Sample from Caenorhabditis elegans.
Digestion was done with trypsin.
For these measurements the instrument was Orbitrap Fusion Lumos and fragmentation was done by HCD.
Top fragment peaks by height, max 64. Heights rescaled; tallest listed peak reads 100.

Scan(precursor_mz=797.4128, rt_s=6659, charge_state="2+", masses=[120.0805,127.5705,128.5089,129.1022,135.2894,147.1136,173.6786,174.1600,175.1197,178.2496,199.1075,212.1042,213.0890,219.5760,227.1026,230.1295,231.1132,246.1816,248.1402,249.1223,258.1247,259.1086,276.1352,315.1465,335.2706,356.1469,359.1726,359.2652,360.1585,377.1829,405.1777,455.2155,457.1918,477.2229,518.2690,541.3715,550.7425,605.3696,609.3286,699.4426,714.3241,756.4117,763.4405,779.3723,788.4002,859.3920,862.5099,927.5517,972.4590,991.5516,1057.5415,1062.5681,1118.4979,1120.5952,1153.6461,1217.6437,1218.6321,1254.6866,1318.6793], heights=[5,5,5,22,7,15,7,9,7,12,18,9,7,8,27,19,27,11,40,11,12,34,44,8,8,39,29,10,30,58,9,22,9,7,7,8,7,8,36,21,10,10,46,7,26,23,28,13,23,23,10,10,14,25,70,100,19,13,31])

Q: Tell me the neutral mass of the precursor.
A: That works out to 1592.811 Da: (m/z − 1.00728) × 2.

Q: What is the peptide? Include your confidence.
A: QFTPEEVSAM(ox)VLVK, 0.99

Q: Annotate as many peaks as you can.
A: 120.0805 = imm F, 129.1022 = y1-H2O, 147.1136 = y1, 199.1075 = internal TP, 227.1026 = internal PE, 231.1132 = internal FT-H2O, 246.1816 = y2, 248.1402 = a2, 249.1223 = internal FT, 258.1247 = b2-H2O, 259.1086 = b2-NH3, 276.1352 = b2, 356.1469 = internal PEE, 359.1726 = b3-H2O, 359.2652 = y3, 360.1585 = b3-NH3, 377.1829 = b3, 455.2155 = internal PEEV, 457.1918 = internal TPEE, 541.3715 = y5-CH4SO, 605.3696 = y5, 609.3286 = y11++, 699.4426 = y7-CH4SO, 763.4405 = y7, 862.5099 = y8, 927.5517 = y9-CH4SO, 991.5516 = y9, 1120.5952 = y10, 1153.6461 = y11-CH4SO, 1217.6437 = y11